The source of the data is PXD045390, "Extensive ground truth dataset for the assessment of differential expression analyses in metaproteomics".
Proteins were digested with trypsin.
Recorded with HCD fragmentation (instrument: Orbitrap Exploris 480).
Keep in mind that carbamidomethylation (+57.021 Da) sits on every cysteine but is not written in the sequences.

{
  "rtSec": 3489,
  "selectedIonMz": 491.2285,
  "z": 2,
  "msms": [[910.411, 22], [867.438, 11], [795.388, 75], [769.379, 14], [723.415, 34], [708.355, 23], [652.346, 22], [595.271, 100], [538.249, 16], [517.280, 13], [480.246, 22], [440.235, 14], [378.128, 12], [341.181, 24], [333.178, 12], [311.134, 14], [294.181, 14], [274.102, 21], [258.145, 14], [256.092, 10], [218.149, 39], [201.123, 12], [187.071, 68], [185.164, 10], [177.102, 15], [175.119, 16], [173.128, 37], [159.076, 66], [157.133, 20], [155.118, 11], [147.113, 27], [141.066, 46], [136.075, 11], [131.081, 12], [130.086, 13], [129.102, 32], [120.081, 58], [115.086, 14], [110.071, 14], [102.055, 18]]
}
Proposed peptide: ADSIDFDAK
Chance of being right: 99%
Modifications: none
Molecular formula: C42H64N10O17
Calculated mass: 980.4451 Da
Observed mass: 980.442 Da
Ions assigned: 120.081 (imm(F)); 129.102 (y1-18); 130.086 (y1-17); 147.113 (y1); 159.076 (a2); 187.071 (b2); 201.123 (y2-17); 218.149 (y2); 256.092 (b3-18); 274.102 (b3); 333.178 (y3); 378.128 (internal-DFD); 480.246 (y4); 595.271 (y5); 708.355 (y6); 795.388 (y7); 910.411 (y8)